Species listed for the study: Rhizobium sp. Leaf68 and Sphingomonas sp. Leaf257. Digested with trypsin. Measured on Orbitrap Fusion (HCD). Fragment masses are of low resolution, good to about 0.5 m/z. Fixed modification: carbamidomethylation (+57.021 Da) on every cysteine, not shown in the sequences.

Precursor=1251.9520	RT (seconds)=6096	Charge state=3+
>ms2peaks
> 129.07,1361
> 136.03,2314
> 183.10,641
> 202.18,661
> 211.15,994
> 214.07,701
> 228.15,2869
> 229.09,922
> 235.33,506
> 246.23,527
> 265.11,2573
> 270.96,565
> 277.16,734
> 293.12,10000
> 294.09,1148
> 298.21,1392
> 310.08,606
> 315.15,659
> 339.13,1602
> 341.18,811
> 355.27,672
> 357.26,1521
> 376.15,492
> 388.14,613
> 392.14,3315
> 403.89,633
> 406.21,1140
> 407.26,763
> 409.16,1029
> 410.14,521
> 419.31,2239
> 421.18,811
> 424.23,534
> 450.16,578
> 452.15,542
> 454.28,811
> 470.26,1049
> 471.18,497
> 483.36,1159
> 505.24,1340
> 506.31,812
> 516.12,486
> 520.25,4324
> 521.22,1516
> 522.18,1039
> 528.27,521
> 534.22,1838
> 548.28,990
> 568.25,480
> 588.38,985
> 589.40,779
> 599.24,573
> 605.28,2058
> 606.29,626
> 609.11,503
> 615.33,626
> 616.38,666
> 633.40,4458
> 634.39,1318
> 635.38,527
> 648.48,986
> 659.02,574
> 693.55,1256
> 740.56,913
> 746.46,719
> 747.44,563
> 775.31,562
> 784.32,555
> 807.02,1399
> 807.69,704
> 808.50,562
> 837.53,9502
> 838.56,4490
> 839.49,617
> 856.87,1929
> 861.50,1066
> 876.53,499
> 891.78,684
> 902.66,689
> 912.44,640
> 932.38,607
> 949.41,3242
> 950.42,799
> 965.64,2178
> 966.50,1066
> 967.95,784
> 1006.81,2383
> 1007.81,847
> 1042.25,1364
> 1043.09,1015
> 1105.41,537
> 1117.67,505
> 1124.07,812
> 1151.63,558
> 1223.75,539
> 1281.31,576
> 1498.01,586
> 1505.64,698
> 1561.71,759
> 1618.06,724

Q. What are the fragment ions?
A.
| m/z | ion |
|---|---|
| 246.23 | y2 |
| 740.56 | y7 |
| 837.53 | y8 |
| 419.31 | y8^2 |
| 965.64 | y9 |
| 483.36 | y9^2 |
| 1151.63 | y10 |
| 693.55 | y12^2 |
| 807.02 | y15^2 |
| 1006.81 | y19^2 |
| 1042.25 | y20^2 |
| 1124.07 | y21^2 |
| 1618.06 | y30^2 |
| 293.12 | b2 |
| 392.14 | b3 |
| 520.25 | b4 |
| 633.40 | b5 |
| 746.46 | b6 |
| 861.50 | b7 |
| 228.15 | y2-18 |
| 615.33 | b5-18 |
| 616.38 | b5-17 |
| 265.11 | a2 |
| 949.41 | y18^2 or b17-18^2 |
| 136.03 | Y immonium |
| 521.22 | b4 isotope |
| 634.39 | b5 isotope |
| 838.56 | y8 isotope |
| 966.50 | y9 isotope |

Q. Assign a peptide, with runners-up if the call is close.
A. YEVQILDGYDNPTYADGQVGAVYAWKPPLVNAAR (confident)

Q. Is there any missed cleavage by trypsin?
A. No missed cleavages.

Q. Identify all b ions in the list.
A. b2, b3, b4, b5, b6 and b7.